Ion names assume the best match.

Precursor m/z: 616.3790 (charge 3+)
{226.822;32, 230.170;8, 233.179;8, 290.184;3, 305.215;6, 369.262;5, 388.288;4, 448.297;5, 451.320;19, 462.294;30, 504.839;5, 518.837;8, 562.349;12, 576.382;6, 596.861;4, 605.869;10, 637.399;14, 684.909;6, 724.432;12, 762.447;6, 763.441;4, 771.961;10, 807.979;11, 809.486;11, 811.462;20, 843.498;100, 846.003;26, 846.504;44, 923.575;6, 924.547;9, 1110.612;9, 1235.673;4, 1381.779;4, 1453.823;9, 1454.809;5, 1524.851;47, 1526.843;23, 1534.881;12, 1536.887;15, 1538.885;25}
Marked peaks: 451.32 = y1; 637.40 = y2; 724.43 = y3; 811.46 = y4; 924.55 = y5; 1110.61 = y7; 369.26 = b1++; 923.58 = b3; 462.29 = b3++; 518.84 = b4++; 562.35 = b5++; 605.87 = b6++; 596.86 = b6-H2O++; 305.22 = intact tag
Hits:
* [TMTpro]-K[TMTpro]GEISSWK[TMTpro] | secure, 99%
Calculated monoisotopic mass: 1846.1134 Da | Mass error: +0.9 ppm | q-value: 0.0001 | Protein: 2-methylcitrate dehydratase (Bd2500, Q6MKA6) | Location: 210-217 | Organism: Bdellovibrio bacteriovorus | Residues whose order the peaks leave open: G2-E3

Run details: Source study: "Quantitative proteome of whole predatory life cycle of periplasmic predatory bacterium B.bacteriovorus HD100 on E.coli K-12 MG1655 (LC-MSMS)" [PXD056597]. Biological source: Bdellovibrio bacteriovorus HD100. Sample conditions: strain: HD100 and K-12 MG1655; material: cell pellet; genotype: wild type; medium: Ca/HEPES buffer. Digest: trypsin. Acquisition was done on Orbitrap Fusion Lumos.